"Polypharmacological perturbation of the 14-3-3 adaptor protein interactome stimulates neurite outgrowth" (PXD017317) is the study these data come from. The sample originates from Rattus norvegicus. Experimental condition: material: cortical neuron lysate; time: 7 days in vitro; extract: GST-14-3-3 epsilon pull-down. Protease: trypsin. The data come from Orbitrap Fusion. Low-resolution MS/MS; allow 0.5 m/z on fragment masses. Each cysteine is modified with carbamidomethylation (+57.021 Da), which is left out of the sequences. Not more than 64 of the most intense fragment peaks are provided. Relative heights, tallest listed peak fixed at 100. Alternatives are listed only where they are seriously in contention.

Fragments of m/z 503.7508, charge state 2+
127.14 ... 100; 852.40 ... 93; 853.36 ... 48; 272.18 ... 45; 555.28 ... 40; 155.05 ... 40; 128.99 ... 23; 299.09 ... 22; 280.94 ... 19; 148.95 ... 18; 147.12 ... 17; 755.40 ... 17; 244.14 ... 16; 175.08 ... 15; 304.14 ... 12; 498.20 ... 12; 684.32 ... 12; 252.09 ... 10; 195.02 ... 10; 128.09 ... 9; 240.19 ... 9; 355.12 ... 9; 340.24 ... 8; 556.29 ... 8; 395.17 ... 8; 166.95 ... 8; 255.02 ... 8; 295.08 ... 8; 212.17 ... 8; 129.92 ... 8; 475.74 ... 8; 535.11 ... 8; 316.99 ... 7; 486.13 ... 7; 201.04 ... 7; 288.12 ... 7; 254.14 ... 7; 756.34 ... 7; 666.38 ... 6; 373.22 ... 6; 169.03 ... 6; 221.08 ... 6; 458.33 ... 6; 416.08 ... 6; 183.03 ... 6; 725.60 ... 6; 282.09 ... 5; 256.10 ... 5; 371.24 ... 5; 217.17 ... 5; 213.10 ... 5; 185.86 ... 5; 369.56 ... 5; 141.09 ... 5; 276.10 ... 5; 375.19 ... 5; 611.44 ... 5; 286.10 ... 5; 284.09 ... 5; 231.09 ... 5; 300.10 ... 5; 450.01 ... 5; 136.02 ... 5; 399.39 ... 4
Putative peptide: GPPAEGPEPR
Probability: 0.99
Modifications: none; Precursor mass error: -0.9 ppm; Matched intensity: 55%; Bond coverage: 7 of 9; Protein match: Angiomotin-like protein 2 (Amotl2, G3V735); Position in protein: 198-207; Residues whose order the peaks leave open: G1-P2, P7-E8
Fragment assignments:
127.14 ... 100 = a2; 852.40 ... 93 = y8; 853.36 ... 48 = y8 iso1; 272.18 ... 45 = y2; 555.28 ... 40 = y5; 155.05 ... 40 = b2; 128.99 ... 23 = ?; 299.09 ... 22 = ?; 280.94 ... 19 = ?; 148.95 ... 18 = ?; 147.12 ... 17 = ?; 755.40 ... 17 = y7; 244.14 ... 16 = ?; 175.08 ... 15 = y1; 304.14 ... 12 = ?; 498.20 ... 12 = y4; 684.32 ... 12 = y6; 252.09 ... 10 = b3; 195.02 ... 10 = ?; 128.09 ... 9 = ?; 240.19 ... 9 = ?; 355.12 ... 9 = ?; 340.24 ... 8 = ?; 556.29 ... 8 = y5 iso1; 395.17 ... 8 = ?; 166.95 ... 8 = ?; 255.02 ... 8 = ?; 295.08 ... 8 = a4; 212.17 ... 8 = ?; 129.92 ... 8 = ?; 475.74 ... 8 = ?; 535.11 ... 8 = ?; 316.99 ... 7 = ?; 486.13 ... 7 = ?; 201.04 ... 7 = ?; 288.12 ... 7 = ?; 254.14 ... 7 = y2-H2O; 756.34 ... 7 = y7 iso1; 666.38 ... 6 = y6-H2O; 373.22 ... 6 = ?; 169.03 ... 6 = ?; 221.08 ... 6 = ?; 458.33 ... 6 = ?; 416.08 ... 6 = ?; 183.03 ... 6 = ?; 725.60 ... 6 = ?; 282.09 ... 5 = ?; 256.10 ... 5 = ?; 371.24 ... 5 = ?; 217.17 ... 5 = ?; 213.10 ... 5 = ?; 185.86 ... 5 = ?; 369.56 ... 5 = ?; 141.09 ... 5 = ?; 276.10 ... 5 = ?; 375.19 ... 5 = ?; 611.44 ... 5 = ?; 286.10 ... 5 = ?; 284.09 ... 5 = ?; 231.09 ... 5 = ?; 300.10 ... 5 = ?; 450.01 ... 5 = ?; 136.02 ... 5 = ?; 399.39 ... 4 = ?